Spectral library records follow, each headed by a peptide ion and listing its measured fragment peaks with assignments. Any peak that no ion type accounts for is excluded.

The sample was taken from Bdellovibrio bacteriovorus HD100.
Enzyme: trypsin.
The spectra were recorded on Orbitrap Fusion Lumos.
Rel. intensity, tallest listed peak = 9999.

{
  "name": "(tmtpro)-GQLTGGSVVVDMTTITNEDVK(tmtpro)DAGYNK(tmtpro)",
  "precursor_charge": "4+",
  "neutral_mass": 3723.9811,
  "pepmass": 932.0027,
  "mz_array": [314.171, 359.118, 451.320, 490.296, 565.363, 603.378, 704.425, 751.943, 785.445, 856.480, 873.990, 887.488, 905.498, 981.519, 1004.566, 1038.062, 1088.586, 1103.636, 1139.118, 1204.647, 1262.149],
  "intensity_array": [1699, 1991, 5154, 1418, 2634, 4982, 2777, 4078, 4363, 2845, 1912, 8190, 6784, 9999, 7038, 2452, 3738, 5395, 2967, 1860, 1815],
  "assignment": ["int. VVD", "int. NED", "y_1", "b_2", "y_2", "b_3", "b_4", "y_8++", "y_4", "y_5", "y_10++", "b_7-H2O", "b_7", "y_12++", "b_8", "y_13++", "y_14++", "b_9", "y_15++", "y_16++", "y_17++"]
}
Posterior probability: 99%

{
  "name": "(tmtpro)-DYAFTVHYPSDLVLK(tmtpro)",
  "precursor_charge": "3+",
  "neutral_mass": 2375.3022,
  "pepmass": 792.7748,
  "mz_array": [110.071, 273.135, 300.119, 301.129, 305.214, 413.203, 420.241, 451.320, 512.272, 564.404, 569.796, 625.359, 626.343, 651.334, 654.340, 663.472, 776.556, 800.884, 801.408, 884.445, 891.586, 902.455, 978.615, 983.516, 1001.526, 1075.667, 1138.590, 1238.735, 1239.737],
  "intensity_array": [8476, 1148, 1467, 1378, 1629, 2189, 1380, 9999, 716, 6601, 5209, 771, 696, 1034, 3942, 2224, 2527, 991, 3662, 4353, 1070, 7201, 992, 4895, 8715, 7763, 1191, 738, 1099],
  "assignment": ["imm. H", "int. HY-CO", "int. PSD", "int. HY", "cleaved tag", "int. PSDL", "b_1", "y_1", "int. PSDLV", "y_2", "b_7++", "int. PSDLVL", "a_3", "b_8++", "b_3", "y_3", "y_4", "b_11++", "b_4", "b_5-H2O", "y_5", "b_5", "y_6", "b_6-H2O", "b_6", "y_7", "b_7", "y_8", "y_8 isotope"]
}
Posterior probability: 99%

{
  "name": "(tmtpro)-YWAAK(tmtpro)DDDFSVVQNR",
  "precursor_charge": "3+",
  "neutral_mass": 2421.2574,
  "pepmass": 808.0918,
  "mz_array": [272.134, 289.160, 305.213, 400.191, 417.219, 440.281, 468.276, 516.286, 614.864, 619.368, 654.356, 672.382, 702.387, 725.391, 729.891, 730.393, 787.409, 796.425, 802.419, 849.452, 895.954, 904.460, 904.960, 964.481, 977.997, 978.497, 1079.504],
  "intensity_array": [1136, 934, 3012, 864, 1842, 2446, 5649, 1399, 993, 883, 2456, 1682, 1780, 2983, 1151, 1334, 3074, 1683, 1611, 9999, 1195, 1213, 2433, 6536, 1947, 3411, 4167],
  "assignment": ["y_2-NH3", "y_2", "cleaved tag", "y_3-NH3", "y_3", "a_1", "b_1", "y_4", "b_5++", "int. AK(tmtpro)D", "b_2", "b_6++", "y_6", "b_3", "b_7++", "b_7++ isotope", "b_8++", "b_4", "p-NH3+++", "y_7", "b_10-NH3++", "b_10++", "b_10++ isotope", "y_8", "y_14++", "y_14++ isotope", "y_9"]
}
Posterior probability: 99%

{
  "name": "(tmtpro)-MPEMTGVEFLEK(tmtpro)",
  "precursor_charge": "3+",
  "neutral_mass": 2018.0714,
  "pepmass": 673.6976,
  "mz_array": [120.080, 229.117, 233.164, 243.133, 249.123, 261.159, 277.118, 286.139, 305.214, 387.185, 408.260, 436.254, 451.319, 516.212, 562.351, 580.362, 615.280, 634.353, 662.349, 693.445, 765.396, 775.378, 793.389, 822.504, 840.513, 866.440, 876.428, 894.436, 933.445, 951.456, 969.556, 1022.531, 1050.527, 1151.570, 1179.568, 1326.629],
  "intensity_array": [1650, 544, 822, 386, 712, 433, 581, 451, 737, 462, 679, 6747, 6718, 174, 1604, 9999, 167, 341, 7201, 4948, 474, 471, 3374, 180, 2558, 199, 576, 2153, 972, 7944, 1400, 497, 1146, 143, 2192, 204],
  "assignment": ["imm. F", "int. VE", "int. FL-CO", "int. LE", "int. EF-CO", "int. FL", "int. EF", "int. GVE", "cleaved tag", "int. TGVE", "a_1", "b_1", "y_1", "int. PEMTG", "y_2-H2O", "y_2", "int. PEMTGV", "a_3", "b_3", "y_3", "a_4", "b_4-H2O", "b_4", "y_4-H2O", "y_4", "a_5", "b_5-H2O", "b_5", "b_6-H2O", "b_6", "y_5", "a_7", "b_7", "a_8", "b_8", "b_9"]
}
Posterior probability: 99%

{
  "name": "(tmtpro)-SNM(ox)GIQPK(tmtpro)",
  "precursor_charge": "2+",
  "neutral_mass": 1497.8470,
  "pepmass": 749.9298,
  "mz_array": [305.215, 392.247, 451.320, 478.295, 506.291, 548.373, 589.326, 646.347, 653.324, 658.420, 659.405, 676.432, 710.343, 717.931, 759.434, 823.426, 846.537, 887.488, 923.498, 929.573, 951.489, 1043.612],
  "intensity_array": [537, 953, 583, 1097, 517, 5805, 319, 731, 244, 623, 972, 982, 342, 9999, 1445, 995, 518, 2805, 373, 296, 1837, 277],
  "assignment": ["cleaved tag", "b_1", "y_1", "a_2", "b_2", "y_2", "b_3-CH4SO", "b_4-CH4SO", "b_3", "y_3-H2O", "y_3-NH3", "y_3", "b_4", "p-CH4SO++", "b_5-CH4SO", "b_5", "y_5", "b_6-CH4SO", "a_6", "y_6-CH4SO", "b_6", "y_7-CH4SO"]
}
Posterior probability: 99%

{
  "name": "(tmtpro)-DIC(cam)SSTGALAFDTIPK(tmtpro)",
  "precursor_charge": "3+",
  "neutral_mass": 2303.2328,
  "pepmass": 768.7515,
  "mz_array": [305.215, 451.321, 548.372, 693.359, 780.386, 877.523, 950.460, 968.478, 1096.524, 1209.605, 1280.648],
  "intensity_array": [1261, 2423, 9999, 1036, 901, 628, 542, 522, 3392, 1168, 900],
  "assignment": ["cleaved tag", "y_1", "y_2", "b_3", "b_4", "y_5", "b_6-H2O", "b_6", "b_8", "b_9", "b_10"]
}
Posterior probability: 98%